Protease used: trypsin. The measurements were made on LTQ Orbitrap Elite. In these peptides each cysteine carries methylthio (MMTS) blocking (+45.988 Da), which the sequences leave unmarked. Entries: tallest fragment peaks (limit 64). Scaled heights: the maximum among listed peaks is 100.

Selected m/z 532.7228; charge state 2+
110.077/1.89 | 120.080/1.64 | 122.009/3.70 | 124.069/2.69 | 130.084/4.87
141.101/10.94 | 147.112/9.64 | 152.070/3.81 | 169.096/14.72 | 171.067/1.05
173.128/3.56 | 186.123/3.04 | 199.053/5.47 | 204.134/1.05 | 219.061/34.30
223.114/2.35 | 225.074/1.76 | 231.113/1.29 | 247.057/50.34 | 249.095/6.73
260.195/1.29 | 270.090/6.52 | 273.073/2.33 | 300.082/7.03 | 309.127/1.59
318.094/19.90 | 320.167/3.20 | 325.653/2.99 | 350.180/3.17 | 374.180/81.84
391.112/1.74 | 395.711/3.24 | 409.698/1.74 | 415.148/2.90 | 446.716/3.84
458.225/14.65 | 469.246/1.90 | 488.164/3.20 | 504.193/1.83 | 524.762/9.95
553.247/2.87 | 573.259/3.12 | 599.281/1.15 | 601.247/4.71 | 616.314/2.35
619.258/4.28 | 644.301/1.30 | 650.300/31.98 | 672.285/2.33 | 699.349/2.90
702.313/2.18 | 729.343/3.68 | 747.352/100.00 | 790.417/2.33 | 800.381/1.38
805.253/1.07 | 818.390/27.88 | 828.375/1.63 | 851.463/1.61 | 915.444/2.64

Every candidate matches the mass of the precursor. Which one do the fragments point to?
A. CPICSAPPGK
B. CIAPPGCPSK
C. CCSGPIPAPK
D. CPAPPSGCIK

Final answer: D, CPAPPSGCIK. Ion matches (b and y): 7 for A, 3 for B, 3 for C and 15 for D.

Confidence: 99%
Labelled peaks:
- 147.112: y1
- 260.195: y2
- 553.247: y5
- 650.300: y6
- 325.653: y6++
- 747.352: y7
- 374.180: y7++
- 818.390: y8
- 409.698: y8++
- 915.444: y9
- 458.225: y9++
- 247.057: b2
- 318.094: b3
- 415.148: b4
- 805.253: b8
- 130.084: y1-NH3
- 729.343: y7-H2O
- 800.381: y8-H2O
- 300.082: b3-H2O
- 122.009: a1
- 219.061: a2
- 141.101: int(PA-CO)
- 169.096: int(PA)
- 391.112: int(PSGC)
- 488.164: int(PPSGC)
- 504.193: int(PSGCI)
- 601.247: int(PPSGCI)